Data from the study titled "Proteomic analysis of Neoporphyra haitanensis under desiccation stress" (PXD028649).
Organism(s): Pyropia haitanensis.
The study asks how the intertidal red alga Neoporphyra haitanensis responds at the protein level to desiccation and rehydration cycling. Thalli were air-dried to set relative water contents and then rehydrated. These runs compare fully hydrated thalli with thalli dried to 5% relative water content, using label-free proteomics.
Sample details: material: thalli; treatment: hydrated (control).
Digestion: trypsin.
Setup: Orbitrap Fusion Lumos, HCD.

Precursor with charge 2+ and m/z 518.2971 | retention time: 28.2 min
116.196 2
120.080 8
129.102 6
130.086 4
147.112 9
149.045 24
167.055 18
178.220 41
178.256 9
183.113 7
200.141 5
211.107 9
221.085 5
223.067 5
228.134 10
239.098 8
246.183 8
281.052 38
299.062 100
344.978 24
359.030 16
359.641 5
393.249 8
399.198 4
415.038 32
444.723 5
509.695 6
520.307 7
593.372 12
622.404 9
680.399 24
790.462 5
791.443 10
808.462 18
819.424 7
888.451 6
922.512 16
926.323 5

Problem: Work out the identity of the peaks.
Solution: 147.11 y(1), 246.18 y(2), 393.25 y(3), 593.37 y(5), 680.40 y(6), 808.46 y(7), 922.51 y(8), 228.13 b(2), 129.10 y(1)-H2O, 130.09 y(1)-NH3, 790.46 y(7)-H2O, 791.44 y(7)-NH3, 211.11 b(2)-NH3, 200.14 a(2), 120.08 imm. F

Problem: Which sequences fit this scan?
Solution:
  LNQSSLFVK	high, 99%

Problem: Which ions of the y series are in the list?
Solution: y1, y2, y3, y5, y6, y7 and y8.

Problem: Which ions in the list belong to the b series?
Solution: b2.

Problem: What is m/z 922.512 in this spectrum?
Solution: The peak at m/z 922.512 is y(8): the last 8 residues (NQSSLFVK), charge 1+.